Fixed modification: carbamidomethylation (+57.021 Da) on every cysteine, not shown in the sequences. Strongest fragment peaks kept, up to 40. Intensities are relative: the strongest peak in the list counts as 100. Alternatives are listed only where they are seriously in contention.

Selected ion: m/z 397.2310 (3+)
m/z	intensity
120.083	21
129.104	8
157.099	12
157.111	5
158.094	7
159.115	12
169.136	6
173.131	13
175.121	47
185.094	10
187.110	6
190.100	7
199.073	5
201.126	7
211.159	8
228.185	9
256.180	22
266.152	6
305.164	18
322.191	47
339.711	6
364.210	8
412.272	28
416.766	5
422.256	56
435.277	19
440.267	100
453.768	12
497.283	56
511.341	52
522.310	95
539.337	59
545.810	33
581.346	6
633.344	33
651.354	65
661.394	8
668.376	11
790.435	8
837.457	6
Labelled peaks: 175.121 (y1), 322.191 (y2), 435.277 (y3), 522.310 (y4), 651.354 (y5), 837.457 (y7), 256.180 (b2), 440.267 (b4), 539.337 (b5), 668.376 (b6), 157.111 (y1-H2O), 158.094 (y1-NH3), 305.164 (y2-NH3), 633.344 (y5-H2O), 422.256 (b4-H2O), 228.185 (a2), 412.272 (a4), 511.341 (a5), 157.099 (int. PS-CO), 159.115 (int. SV-CO), 173.131 (int. SL-CO), 185.094 (int. PS), 187.110 (int. SV), 201.126 (int. SL), 120.083 (immonium F)
Call: RVPSVESLFR
Posterior probability: 99%
Runners-up: none
PTMs: none; From protein: Golgin subfamily A member 4 (GOLGA4, Q13439); Measured neutral mass: 1188.671 Da; Stretches of unproven order: R1-V2

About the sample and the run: Sample source (organism): Homo sapiens. Precursor fragmentation: HCD.